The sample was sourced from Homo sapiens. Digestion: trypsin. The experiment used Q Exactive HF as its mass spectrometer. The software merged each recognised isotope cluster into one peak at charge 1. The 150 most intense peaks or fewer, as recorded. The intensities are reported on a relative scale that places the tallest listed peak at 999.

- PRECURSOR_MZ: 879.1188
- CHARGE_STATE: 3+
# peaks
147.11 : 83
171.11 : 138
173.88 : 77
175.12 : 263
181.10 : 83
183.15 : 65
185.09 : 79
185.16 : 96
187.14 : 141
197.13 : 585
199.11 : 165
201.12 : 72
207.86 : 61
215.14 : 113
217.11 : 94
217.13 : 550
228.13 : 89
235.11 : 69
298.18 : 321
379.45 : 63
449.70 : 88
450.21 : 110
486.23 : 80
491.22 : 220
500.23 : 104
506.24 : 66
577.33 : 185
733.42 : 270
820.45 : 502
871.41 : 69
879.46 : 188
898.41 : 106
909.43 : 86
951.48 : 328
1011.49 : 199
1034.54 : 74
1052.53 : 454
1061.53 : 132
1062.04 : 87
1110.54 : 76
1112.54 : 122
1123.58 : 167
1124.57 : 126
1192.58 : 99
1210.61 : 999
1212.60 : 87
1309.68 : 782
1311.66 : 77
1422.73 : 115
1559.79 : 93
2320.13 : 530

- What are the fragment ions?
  {"171.11": "int TP-CO", "175.12": "y1", "181.10": "int TP-H2O", "187.14": "a2", "197.13": "b2-H2O", "199.11": "int TP", "201.12": "int VT", "215.14": "b2", "228.13": "int LN", "298.18": "b3-H2O", "577.33": "y5", "733.42": "y7", "820.45": "y8", "951.48": "y9", "1034.54": "y10-H2O", "1052.53": "y10", "1061.53": "y20²⁺", "1062.04": "y20²⁺+i", "1123.58": "y11", "1192.58": "y12-H2O", "1210.61": "y12", "1309.68": "y13", "1422.73": "y14", "1559.79": "y15", "2320.13": "y22"}

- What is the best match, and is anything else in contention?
  LTTPTYGDLNHLVSATMSGVTTSLR 99%

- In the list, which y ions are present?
  y1, y5, y7, y8, y9, y10, y11, y12, y13, y14, y15, y20 and y22.

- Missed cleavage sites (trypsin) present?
  No.

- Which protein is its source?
  Tubulin beta-6 chain (TUBB6, Q9BUF5), residues 217 to 241.